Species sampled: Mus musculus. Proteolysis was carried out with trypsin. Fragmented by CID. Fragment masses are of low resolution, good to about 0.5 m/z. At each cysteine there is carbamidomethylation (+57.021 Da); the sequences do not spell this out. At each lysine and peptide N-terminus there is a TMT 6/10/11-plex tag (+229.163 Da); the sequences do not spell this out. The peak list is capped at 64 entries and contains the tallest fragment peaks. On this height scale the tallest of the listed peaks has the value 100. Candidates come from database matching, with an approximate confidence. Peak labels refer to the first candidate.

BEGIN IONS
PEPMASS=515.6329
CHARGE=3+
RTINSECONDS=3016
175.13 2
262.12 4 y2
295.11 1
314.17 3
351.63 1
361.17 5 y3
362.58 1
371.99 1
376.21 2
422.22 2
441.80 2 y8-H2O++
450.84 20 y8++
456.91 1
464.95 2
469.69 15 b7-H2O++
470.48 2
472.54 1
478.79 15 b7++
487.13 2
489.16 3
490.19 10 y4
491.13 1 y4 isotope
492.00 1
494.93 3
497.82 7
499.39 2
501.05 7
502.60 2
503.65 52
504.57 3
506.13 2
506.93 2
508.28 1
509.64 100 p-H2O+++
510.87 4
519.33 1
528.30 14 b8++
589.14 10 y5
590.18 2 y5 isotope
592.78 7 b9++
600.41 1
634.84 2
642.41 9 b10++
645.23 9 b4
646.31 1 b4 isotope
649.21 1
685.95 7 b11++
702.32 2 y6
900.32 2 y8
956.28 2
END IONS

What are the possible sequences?
* QVSTPTLVEVSR [99%]

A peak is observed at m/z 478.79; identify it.
At m/z 478.79 the ion is b7++, which denotes the first 7 residues (QVSTPTL), charge 2+.

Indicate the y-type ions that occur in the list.
y2, y3, y4, y5, y6 and y8.

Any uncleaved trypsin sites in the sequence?
None.